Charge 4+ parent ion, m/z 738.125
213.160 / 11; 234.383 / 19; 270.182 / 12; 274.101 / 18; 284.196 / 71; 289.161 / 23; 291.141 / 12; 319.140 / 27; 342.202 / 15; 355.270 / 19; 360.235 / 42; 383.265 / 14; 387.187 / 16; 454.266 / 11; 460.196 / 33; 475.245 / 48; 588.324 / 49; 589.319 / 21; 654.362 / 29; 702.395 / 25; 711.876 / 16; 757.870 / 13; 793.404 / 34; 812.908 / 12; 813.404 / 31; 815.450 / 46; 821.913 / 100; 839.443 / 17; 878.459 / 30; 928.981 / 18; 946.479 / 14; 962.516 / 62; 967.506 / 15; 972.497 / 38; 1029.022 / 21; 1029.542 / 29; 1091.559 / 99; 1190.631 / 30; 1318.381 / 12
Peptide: no confident match
Measured neutral mass: 2948.471 Da

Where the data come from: Sample organism: Homo sapiens. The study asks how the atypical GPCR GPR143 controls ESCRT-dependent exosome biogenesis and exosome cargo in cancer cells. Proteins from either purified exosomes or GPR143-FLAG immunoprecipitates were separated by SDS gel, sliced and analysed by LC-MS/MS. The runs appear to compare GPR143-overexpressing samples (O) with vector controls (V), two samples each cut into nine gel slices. Mass spectrometer: Q Exactive.